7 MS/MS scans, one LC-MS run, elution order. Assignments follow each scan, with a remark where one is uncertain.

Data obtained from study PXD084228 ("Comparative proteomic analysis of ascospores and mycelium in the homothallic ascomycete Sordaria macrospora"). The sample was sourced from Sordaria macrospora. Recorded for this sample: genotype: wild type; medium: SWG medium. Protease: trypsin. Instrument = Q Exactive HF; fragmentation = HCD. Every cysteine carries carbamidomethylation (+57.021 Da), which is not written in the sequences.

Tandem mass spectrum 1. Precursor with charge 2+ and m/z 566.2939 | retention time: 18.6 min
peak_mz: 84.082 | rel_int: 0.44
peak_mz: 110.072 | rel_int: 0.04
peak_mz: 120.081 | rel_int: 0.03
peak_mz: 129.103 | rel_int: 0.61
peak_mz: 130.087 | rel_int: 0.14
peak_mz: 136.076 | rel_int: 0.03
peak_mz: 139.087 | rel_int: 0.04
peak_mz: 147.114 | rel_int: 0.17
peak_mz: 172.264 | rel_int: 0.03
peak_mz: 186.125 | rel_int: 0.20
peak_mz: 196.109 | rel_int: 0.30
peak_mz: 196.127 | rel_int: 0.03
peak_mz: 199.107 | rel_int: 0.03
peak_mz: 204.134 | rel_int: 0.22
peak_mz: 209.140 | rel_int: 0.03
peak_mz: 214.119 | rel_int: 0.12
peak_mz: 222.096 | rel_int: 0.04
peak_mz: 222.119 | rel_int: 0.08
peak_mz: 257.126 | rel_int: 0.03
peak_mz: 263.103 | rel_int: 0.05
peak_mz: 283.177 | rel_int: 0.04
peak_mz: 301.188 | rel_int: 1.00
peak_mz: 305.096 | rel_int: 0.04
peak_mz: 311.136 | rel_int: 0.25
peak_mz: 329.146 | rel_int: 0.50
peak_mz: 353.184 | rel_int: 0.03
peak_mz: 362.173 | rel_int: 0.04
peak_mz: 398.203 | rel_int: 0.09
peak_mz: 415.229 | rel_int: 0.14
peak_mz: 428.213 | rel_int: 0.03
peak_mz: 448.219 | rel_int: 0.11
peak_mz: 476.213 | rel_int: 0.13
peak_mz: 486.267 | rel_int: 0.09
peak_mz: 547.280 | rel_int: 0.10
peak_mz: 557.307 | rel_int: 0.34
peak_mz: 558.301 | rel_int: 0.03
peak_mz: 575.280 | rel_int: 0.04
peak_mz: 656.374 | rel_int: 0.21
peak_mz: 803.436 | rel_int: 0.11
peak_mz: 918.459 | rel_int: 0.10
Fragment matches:
84.082	imm(K-NH3)
120.081	imm(F)
129.103	y1-H2O
130.087	y1-NH3
147.114	y1
186.125	a2
196.109	b2-H2O
204.134	y2
214.119	b2
257.126	internal-AAN
263.103	internal-DF
283.177	y3-H2O
301.188	y3
311.136	b3-H2O
329.146	b3
362.173	internal-DFV
398.203	y4-NH3
415.229	y4
448.219	a4
476.213	b4
486.267	y5
557.307	y6
575.280	b5
656.374	y7
803.436	y8
918.459	y9
Best candidate: (fo)-GKDFVAANPGK
Confidence: probable
Formula: C50H78N14O16
Explained intensity: 91%
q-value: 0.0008

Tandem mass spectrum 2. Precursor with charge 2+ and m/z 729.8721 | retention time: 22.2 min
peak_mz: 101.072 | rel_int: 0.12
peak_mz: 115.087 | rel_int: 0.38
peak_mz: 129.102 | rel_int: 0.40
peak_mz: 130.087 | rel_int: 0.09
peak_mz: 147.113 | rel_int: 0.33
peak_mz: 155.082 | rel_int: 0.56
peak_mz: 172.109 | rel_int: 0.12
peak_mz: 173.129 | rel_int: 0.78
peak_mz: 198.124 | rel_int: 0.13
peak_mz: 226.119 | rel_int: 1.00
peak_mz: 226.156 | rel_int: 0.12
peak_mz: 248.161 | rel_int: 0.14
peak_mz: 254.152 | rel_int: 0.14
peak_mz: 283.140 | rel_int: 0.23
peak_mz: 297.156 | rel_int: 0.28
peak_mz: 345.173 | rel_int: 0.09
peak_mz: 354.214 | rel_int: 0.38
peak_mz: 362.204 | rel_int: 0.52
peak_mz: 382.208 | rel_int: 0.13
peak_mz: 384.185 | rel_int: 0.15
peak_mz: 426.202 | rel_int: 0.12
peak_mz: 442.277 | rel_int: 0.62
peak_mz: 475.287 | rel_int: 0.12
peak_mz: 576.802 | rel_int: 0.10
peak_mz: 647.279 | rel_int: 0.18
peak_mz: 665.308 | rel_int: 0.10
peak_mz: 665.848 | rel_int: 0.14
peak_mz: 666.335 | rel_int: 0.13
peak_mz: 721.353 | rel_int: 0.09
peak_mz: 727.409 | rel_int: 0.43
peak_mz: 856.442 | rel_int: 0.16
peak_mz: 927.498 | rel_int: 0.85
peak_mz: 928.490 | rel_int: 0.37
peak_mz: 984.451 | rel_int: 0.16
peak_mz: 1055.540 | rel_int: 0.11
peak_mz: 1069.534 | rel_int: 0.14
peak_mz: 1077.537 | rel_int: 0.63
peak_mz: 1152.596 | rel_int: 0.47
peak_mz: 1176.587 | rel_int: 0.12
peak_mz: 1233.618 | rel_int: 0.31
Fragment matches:
101.072	a2
129.102	y1-H2O
130.087	y1-NH3
147.113	y1
198.124	a3
226.119	b3
248.161	y2
254.152	internal-PGV
283.140	b4
345.173	y3-NH3
354.214	a5
362.204	y3
382.208	b5
475.287	y4
647.279	b8
665.848	y13++
721.353	prec-NH3++
984.451	b11
1077.537	y10
1176.587	y11
1233.618	y12
Best candidate: GAPGVGADLSHINTK + a sodium ion in place of a proton (+21.982 Da) (site open)
Confidence: probable

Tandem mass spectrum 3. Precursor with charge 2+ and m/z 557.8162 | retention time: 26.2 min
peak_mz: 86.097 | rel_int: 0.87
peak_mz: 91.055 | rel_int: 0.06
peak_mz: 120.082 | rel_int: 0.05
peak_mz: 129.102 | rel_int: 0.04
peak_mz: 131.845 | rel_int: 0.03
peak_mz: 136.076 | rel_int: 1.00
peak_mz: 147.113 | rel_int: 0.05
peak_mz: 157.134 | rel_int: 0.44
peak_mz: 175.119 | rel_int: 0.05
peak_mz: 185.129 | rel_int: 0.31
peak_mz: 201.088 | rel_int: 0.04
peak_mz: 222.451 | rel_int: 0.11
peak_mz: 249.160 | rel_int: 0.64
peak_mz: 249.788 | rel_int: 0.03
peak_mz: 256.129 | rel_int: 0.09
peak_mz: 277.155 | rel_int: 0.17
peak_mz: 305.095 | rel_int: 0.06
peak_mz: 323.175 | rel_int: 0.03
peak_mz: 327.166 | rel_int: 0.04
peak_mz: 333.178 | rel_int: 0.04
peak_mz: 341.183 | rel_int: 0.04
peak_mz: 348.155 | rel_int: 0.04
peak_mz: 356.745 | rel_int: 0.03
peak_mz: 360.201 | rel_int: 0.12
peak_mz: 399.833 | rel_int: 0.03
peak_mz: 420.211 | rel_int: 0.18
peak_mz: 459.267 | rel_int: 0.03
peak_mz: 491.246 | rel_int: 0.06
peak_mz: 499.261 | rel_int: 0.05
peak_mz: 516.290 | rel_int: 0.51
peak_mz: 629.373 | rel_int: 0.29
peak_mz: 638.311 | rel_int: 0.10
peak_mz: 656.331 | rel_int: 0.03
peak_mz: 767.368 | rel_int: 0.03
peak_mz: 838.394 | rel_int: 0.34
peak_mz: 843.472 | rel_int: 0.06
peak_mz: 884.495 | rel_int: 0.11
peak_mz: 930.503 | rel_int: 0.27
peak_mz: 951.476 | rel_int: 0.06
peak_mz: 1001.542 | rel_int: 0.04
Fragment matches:
86.097	imm(L/I)
157.134	a2
175.119	y1
185.129	b2
360.201	y3
459.267	y4
499.261	y5-NH3
516.290	y5
629.373	y6
843.472	y8
930.503	y9
1001.542	y10
Best candidate: LASS(fo)VLGVGQR
Confidence: uncertain

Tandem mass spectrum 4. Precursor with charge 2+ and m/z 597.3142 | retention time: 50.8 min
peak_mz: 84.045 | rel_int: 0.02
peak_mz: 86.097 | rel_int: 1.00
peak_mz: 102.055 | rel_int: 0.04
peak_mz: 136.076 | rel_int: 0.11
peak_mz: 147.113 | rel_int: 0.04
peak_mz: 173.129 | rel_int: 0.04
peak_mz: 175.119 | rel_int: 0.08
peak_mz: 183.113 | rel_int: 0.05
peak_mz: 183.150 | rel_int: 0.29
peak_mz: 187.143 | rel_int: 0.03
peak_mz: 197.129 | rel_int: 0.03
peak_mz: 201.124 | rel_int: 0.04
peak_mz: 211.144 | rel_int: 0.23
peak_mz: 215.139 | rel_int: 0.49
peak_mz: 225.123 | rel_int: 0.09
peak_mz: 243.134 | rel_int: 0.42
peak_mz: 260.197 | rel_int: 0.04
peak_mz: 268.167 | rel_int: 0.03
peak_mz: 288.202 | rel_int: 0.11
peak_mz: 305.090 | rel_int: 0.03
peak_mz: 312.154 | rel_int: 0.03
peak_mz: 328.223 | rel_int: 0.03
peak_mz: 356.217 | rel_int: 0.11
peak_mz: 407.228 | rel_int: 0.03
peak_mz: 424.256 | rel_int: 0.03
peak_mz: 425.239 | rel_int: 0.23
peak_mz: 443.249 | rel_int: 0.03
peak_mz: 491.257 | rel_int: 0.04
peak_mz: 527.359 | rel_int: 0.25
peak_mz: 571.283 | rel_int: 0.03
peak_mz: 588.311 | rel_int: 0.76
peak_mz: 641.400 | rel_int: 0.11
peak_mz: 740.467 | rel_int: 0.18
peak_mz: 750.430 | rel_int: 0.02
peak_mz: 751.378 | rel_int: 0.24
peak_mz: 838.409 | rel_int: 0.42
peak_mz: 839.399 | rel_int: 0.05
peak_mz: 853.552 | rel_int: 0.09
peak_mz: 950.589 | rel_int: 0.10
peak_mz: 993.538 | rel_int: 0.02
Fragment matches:
86.097	imm(L/I)
102.055	a1
136.076	imm(Y)
173.129	internal-LS-CO
175.119	y1
183.113	internal-LS-H2O
201.124	internal-LS
215.139	a2
225.123	b2-H2O
243.134	b2
328.223	a3
356.217	b3
425.239	b4-H2O
443.249	b4
491.257	y5
571.283	y6-NH3
588.311	y6
751.378	y7
838.409	y8
Best candidate: (fo)-TILSYPASTGR
Confidence: favoured

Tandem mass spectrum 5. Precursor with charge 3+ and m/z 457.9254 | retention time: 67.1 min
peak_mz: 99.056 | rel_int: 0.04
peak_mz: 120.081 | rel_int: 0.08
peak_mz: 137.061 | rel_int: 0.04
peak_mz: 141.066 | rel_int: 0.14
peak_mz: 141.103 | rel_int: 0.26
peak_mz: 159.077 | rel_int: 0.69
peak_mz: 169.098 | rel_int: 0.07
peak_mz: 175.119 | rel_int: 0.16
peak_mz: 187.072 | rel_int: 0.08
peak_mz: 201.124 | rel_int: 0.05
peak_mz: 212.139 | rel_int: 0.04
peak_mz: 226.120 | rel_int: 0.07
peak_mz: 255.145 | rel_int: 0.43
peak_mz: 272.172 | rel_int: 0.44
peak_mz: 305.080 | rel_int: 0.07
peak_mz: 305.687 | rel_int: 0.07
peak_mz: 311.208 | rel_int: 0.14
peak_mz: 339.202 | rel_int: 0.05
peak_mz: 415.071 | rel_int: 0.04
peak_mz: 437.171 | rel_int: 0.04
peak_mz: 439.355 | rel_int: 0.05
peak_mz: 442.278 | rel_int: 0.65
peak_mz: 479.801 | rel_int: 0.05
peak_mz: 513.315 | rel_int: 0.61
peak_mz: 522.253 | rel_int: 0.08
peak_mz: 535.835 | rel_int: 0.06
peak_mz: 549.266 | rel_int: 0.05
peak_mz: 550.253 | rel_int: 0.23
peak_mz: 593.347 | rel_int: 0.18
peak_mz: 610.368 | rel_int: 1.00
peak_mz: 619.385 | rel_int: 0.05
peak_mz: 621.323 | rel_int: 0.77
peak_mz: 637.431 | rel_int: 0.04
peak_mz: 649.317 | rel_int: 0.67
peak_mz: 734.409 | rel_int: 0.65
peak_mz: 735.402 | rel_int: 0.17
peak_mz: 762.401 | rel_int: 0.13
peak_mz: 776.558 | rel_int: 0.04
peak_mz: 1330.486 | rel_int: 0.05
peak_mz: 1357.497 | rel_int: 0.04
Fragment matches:
141.103	internal-PA-CO
159.077	a2
169.098	internal-PA
175.119	y1
187.072	b2
226.120	internal-PAG
255.145	y2-NH3
272.172	y2
305.687	y6++
339.202	internal-IPAG
442.278	y4
513.315	y5
522.253	a5
550.253	b5
593.347	y11++
610.368	y6
621.323	a6
649.317	b6
734.409	a7
762.401	b7
Best candidate: DADIIVIPAGIPR with a sodium ion in place of a proton (+21.982 Da); the site is not settled
Confidence: probable

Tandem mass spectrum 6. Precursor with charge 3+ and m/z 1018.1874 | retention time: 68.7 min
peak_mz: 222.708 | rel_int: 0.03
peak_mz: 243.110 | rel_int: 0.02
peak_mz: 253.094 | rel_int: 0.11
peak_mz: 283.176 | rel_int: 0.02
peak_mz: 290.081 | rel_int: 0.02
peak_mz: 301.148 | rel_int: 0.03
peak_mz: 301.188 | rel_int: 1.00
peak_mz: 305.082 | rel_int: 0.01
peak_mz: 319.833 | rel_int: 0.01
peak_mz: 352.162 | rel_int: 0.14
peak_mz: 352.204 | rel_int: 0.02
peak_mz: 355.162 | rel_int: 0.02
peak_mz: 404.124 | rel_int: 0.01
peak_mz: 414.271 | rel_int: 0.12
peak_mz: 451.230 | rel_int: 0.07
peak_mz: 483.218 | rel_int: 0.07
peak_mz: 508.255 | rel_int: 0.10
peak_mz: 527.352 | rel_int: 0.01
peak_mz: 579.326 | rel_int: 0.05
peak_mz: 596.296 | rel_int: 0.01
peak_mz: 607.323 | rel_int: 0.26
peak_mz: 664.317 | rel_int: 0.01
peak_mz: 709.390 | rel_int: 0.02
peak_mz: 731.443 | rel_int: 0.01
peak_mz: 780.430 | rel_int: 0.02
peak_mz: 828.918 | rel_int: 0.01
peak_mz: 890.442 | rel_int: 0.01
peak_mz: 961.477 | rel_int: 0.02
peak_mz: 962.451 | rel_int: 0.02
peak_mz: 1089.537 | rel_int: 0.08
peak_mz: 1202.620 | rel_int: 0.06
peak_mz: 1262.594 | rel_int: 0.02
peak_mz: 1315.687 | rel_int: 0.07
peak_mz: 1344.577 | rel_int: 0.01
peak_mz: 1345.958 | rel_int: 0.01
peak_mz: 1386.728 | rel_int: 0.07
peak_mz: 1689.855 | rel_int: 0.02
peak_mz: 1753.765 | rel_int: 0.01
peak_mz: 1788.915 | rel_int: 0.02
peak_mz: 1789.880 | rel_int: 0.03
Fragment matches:
243.110	internal-NQ
253.094	b2
283.176	y3-H2O
290.081	internal-CE
301.188	y3
352.162	b3
355.162	internal-PEGA
404.124	internal-CEN
414.271	y4
451.230	b4
483.218	internal-PEGAQ
508.255	b5
527.352	y5
579.326	a6
607.323	b6
731.443	y7
890.442	b9
961.477	b10
1089.537	b11
1202.620	b12
1262.594	b24++
1315.687	b13
1386.728	b14
1689.855	b17
1788.915	b18
Best candidate: DHVVGVPEGAQLLASTDVCENQGFIIPGK as its M+2 isotope
Confidence: secure
Formula: C133H212N36O44S
Explained intensity: 91%
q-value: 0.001

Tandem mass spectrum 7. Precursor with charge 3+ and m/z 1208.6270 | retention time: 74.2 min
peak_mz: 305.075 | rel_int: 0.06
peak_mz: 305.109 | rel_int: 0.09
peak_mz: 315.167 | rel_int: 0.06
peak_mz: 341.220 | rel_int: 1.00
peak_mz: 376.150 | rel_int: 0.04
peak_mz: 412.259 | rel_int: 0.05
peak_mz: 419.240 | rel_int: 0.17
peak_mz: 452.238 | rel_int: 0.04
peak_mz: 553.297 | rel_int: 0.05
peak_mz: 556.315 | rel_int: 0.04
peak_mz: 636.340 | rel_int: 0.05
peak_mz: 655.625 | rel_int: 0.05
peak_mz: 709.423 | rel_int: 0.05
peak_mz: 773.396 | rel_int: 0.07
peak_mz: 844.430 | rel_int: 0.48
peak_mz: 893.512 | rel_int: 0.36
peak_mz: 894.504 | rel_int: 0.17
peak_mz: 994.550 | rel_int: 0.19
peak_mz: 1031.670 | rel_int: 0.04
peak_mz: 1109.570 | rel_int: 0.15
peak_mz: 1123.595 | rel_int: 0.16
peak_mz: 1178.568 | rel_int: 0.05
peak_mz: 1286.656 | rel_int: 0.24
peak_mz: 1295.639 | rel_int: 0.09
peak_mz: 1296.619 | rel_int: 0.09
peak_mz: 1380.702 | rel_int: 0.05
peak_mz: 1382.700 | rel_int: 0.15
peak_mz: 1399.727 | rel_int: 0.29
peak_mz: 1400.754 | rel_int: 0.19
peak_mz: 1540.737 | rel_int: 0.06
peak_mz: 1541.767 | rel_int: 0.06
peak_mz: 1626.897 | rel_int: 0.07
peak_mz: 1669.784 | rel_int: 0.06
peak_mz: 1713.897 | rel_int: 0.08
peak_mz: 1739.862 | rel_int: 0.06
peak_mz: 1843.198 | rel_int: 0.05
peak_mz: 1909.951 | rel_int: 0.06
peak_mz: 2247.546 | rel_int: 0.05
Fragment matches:
315.167	internal-SNI
341.220	y3
412.259	y4
419.240	b4
553.297	y11-H2O++
709.423	y7
773.396	b8
844.430	b9
893.512	y9
994.550	y10
1109.570	b12
1123.595	y11
1286.656	y12
1295.639	b13
1382.700	b14
1399.727	y13
1540.737	b16
1626.897	y15
1713.897	y16
1739.862	b18
1909.951	b20
Best candidate: HAPLPAADAPPAWSSAQAAVSNILYETPSPSLAPPK as its M+1 isotope
Confidence: probable
Formula: C165H252N42O50
Explained intensity: 77%
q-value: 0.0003